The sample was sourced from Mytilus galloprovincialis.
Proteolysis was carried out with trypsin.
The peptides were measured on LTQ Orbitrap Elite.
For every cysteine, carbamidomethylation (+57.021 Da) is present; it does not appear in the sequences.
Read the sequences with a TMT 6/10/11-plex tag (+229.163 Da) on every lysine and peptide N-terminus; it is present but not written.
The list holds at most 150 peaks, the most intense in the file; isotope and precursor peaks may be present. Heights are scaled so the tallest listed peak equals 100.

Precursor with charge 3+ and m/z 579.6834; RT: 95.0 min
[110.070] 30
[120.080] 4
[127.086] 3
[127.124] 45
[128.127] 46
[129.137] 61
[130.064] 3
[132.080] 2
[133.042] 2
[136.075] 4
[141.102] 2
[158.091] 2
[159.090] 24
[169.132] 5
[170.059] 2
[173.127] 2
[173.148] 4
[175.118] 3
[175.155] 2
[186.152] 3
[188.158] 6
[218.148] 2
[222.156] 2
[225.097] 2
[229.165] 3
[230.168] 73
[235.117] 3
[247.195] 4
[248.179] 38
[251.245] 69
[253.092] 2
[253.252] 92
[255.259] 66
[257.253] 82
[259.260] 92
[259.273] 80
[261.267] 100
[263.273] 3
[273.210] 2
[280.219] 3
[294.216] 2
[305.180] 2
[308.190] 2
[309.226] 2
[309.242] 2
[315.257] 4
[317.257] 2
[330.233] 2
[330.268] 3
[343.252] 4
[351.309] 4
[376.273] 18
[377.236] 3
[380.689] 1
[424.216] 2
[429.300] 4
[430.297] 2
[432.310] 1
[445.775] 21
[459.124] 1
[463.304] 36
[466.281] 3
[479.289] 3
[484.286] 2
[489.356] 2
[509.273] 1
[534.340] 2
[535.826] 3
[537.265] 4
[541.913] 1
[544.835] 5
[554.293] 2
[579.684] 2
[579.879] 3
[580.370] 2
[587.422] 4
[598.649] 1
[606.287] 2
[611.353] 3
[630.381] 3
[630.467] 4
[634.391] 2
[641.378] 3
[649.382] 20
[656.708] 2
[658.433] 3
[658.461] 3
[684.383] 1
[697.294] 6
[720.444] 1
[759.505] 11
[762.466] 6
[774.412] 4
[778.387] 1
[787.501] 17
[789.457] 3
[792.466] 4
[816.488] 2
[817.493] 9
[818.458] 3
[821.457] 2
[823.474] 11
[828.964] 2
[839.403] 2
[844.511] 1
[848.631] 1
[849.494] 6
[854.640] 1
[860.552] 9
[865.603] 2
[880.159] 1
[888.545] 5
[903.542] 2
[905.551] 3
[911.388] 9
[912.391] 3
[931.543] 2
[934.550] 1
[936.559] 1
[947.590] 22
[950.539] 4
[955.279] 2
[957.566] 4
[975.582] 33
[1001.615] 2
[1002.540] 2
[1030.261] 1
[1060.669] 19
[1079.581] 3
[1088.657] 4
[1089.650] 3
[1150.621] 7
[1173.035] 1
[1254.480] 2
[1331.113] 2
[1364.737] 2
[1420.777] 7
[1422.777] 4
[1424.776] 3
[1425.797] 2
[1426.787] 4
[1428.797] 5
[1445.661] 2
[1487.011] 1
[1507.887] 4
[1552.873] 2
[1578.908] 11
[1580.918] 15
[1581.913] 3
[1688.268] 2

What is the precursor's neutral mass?
Using (m/z − 1.00728) × 3, the mass is 1736.028 Da.

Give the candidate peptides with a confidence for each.
KAETSLWSK
Conf.: 99%
Also possible: none in contention

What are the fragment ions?
whole tag 230.168, reporter 129.137, reporter 128.127, reporter 127.124, y2 463.304, b5 975.582, immonium W 159.090, a5 947.590, y3 649.382, a6 1060.669, y1 376.273, b3 787.501, a3 759.505, a4 860.552, y8 1150.621, y5 849.494, y4 762.466, b6^2 544.835, b4 888.545, b5-H2O 957.566, a2 630.467, y6 950.539, b1 587.422, b6 1088.657, b5-H2O^2 479.289, y7 1079.581, b6-H2O^2 535.826, b2 658.461, parent^3 579.684, b1^2 294.216

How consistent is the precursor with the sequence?
Theoretical m/z = 579.6886, thus error = -9.0 ppm.